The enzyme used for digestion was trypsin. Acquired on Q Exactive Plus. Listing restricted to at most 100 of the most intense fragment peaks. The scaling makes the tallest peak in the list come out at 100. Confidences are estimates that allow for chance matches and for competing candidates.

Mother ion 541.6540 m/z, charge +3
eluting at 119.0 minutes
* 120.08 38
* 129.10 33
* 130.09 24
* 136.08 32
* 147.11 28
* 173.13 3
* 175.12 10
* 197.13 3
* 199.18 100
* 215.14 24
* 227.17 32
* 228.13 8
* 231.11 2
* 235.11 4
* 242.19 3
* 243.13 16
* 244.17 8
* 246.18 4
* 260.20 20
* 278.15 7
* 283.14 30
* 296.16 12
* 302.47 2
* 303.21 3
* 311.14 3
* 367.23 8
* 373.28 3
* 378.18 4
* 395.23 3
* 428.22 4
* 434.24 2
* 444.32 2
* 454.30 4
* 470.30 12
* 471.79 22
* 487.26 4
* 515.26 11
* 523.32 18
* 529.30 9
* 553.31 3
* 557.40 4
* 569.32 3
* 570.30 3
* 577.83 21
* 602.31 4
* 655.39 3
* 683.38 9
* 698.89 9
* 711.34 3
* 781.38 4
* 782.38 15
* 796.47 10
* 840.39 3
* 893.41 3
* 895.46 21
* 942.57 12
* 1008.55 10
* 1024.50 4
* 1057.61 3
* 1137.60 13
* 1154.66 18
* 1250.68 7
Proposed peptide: LILEPN[Deamidated]NRDIALLK
How sure: almost certain, 98%
Lower-ranked matches: none close
Modifications: deamidation on N6; Theoretical neutral mass: 1621.9403 Da; Precursor mass error: -0.1 ppm; Share of listed intensity explained: 53%; Measured neutral mass: 1621.940 Da; Residues the ladder does not order: L3-E4, N7-D9
Peak identities:
- 129.10: y1-H2O
- 130.09: y1-NH3
- 147.11: y1
- 199.18: a2
- 215.14: LE-CO internal
- 227.17: b2
- 242.19: y2-H2O
- 243.13: LE internal
- 260.20: y2
- 373.28: y3
- 444.32: y4
- 471.79: y8++
- 529.30: y9++
- 557.40: y5
- 569.32: y10-NH3++
- 577.83: y10++
- 698.89: y12++
- 942.57: y8
- 1057.61: y9
- 1154.66: y10
- 1250.68: b11